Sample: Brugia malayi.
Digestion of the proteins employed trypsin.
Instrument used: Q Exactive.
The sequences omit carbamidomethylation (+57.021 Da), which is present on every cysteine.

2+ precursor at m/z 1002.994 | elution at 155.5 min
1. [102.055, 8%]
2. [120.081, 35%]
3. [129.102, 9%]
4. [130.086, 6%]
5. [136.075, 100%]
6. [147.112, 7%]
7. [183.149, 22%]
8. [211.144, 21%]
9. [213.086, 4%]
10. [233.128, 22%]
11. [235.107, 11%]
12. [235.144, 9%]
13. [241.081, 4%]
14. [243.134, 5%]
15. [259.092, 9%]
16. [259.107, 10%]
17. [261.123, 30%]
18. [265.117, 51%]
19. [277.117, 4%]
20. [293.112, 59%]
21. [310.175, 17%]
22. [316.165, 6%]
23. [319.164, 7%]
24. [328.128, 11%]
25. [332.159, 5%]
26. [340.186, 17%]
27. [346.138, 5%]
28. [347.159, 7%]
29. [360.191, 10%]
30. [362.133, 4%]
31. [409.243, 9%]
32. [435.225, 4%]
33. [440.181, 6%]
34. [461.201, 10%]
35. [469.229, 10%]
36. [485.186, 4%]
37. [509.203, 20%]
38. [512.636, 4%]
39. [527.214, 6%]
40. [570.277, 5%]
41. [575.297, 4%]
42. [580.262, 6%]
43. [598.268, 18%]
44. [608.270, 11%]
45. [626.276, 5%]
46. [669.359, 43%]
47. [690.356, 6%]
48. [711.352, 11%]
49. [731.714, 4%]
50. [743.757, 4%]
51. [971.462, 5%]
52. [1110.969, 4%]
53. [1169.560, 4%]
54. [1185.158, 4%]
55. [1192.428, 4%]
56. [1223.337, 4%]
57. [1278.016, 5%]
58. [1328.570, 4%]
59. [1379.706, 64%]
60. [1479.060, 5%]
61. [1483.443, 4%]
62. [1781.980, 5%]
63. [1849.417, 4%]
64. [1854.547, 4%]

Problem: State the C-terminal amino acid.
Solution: Residue: lysine (K).

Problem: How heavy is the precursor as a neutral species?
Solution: Multiplying (m/z − 1.00728) by 2 gives a neutral mass of 2003.973 Da.

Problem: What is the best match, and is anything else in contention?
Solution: YEFSVPLEEEIPYVYK
Chance of being right: 99%

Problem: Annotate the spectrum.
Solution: immonium Y (136.075), y(11) (1379.706), b(2) (293.112), a(2) (265.117), y(5) (669.359), immonium F (120.081), int. PY (261.123), int. PL-CO (183.149), int. PY-CO (233.128), int. PL (211.144), b(4)-H2O (509.203), int. PLEEE (598.268), y(2) (310.175), int. PLE (340.186), int. PLEEEI (711.352), b(5)-H2O (608.270), int. FS (235.107), int. PYV (360.191), int. EF-H2O (259.107), int. PLEE (469.229), y(1)-H2O (129.102), int. EE (259.092), y(3) (409.243), immonium E (102.055), y(1) (147.112), b(3) (440.181), y(11) 2+ (690.356), y(1)-NH3 (130.086), b(4) (527.214), int. LE (243.134), b(5) (626.276), int. EE-H2O (241.081), int. EF (277.117), y(9) (1169.560)

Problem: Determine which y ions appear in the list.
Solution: y1, y2, y3, y5, y9 and y11.